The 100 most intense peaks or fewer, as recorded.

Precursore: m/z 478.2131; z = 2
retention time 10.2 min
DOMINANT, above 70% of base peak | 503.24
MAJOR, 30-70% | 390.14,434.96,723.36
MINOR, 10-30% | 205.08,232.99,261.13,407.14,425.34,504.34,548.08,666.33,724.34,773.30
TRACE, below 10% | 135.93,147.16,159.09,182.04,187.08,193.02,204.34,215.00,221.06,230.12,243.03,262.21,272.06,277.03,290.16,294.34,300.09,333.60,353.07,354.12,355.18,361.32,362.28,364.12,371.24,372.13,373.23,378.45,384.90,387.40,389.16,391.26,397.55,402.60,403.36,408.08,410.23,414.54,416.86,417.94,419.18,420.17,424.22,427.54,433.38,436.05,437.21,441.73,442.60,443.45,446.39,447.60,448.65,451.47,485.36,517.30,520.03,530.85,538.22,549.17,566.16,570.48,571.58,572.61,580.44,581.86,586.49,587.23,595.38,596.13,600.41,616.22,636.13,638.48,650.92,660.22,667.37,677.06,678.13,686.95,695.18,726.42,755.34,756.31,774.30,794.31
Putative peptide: EMELYDR
ID confidence: weak
Runners-up: EMLEYDR (very weak)
These differ by one swap of neighbours.
Neutral mass: 954.412 Da
Peak labels for the first candidate:
290.16 → y2
261.13 → b2
390.14 → b3
503.24 → b4
666.33 → b5
272.06 → y2-H2O
372.13 → b3-H2O
232.99 → a2
373.23 → b3-H2O+i
391.26 → b3+i
504.34 → b4+i
667.37 → b5+i

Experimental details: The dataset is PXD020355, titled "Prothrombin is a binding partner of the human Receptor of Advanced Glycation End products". Sampled organism(s): Homo sapiens. Experimental condition: material: plasma; extract: pull-down eluate, SDS-PAGE gel band, trypsin and chymotrypsin in-gel digest; fraction: gel spot 23. Protein cleavage by trypsin. Fragmentation: CID; instrument: LTQ Orbitrap. Low-resolution MS/MS; allow 0.5 m/z on fragment masses.